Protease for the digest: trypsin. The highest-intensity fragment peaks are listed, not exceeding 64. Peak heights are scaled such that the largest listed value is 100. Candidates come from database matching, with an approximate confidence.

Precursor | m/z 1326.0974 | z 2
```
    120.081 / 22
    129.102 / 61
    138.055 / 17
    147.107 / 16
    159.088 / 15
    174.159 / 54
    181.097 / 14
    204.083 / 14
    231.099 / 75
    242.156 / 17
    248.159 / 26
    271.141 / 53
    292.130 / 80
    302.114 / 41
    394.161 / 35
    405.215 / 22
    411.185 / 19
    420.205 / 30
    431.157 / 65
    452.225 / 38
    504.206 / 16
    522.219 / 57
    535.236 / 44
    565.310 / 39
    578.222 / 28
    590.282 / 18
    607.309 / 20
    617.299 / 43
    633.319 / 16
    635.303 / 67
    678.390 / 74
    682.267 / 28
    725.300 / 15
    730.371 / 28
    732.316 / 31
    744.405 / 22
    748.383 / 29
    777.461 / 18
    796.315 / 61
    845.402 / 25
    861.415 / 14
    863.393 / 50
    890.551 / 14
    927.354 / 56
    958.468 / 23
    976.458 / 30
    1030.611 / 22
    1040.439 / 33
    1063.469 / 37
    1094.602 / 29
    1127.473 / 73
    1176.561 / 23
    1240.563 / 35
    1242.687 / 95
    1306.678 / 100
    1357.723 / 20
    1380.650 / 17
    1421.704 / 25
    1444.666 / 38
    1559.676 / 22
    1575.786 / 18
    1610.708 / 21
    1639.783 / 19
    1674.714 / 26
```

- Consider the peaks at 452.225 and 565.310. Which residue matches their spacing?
  For a gap of 113.085, the match is leucine or isoleucine (L/I), with residue mass 113.084.

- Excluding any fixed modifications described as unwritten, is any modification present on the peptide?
  The answer is yes: oxidation on M15.

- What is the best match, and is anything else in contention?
  DWEFFTGESMDPDGM[+15.9949]LVLLNYR (near certain, 99%)

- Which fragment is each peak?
  120.081  imm. F
302.114  b2
431.157  b3
452.225  y3
565.310  y4
578.222  b4
678.390  y5
725.300  b5
777.461  y6
890.551  y7
1030.611  y9-CH4SO
1094.602  y9
1242.687  y11-CH4SO
1306.678  y11
1421.704  y12
1575.786  y14-CH4SO
1639.783  y14
Probably co-isolated: TEYQLLDIDDGFLSLMNM[+15.9949]DGDTK, 2+, precursor 1325.60. Ions: b2 231.099, y2 248.159, b3 394.161, b4 522.219, y5 535.236, b5 635.303, y6 682.267, b6 748.383, y7 796.315, y8 927.354, y9 1040.439, y10 1127.473, y11 1240.563, y14 1559.676